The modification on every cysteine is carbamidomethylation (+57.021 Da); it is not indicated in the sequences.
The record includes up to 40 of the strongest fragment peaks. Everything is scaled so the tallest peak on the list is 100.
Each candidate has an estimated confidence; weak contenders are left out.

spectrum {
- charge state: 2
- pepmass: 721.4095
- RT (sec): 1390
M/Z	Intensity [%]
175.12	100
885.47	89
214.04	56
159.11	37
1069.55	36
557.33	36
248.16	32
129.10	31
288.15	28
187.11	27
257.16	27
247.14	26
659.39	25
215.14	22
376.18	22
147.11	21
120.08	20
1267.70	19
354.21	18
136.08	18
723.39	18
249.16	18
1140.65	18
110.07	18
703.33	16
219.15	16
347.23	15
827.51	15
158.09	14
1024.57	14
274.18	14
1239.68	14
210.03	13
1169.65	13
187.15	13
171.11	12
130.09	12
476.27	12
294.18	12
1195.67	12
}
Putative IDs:
  SVTLRPEGTAGVVR - confident
Molecular formula: C61H108N20O20; Cleavages seen: 7 of 13; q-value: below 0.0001; Protein match: Histidine--tRNA ligase (hisS, P9WFV5); Measured neutral mass: 1440.804 Da; Residues whose order the peaks leave open: S1-V2, L4-R5, P6-E7, G8-G11
Marked peaks: 175.12 y1+, 885.47 y9+, 159.11 a2+, 1069.55 b11+, 557.33 b5+, 288.15 b3+, 187.11 b2+, 257.16 y2-NH3+, 659.39 y7+, 215.14 internal TL, 1267.70 b13+, 158.09 y1-NH3+, 1024.57 y10-NH3+, 274.18 y2+

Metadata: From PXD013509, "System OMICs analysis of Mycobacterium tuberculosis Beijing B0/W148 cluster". Taxon: Mycobacterium tuberculosis. Enzymatic digestion was performed using trypsin. The instrument used was Q Exactive.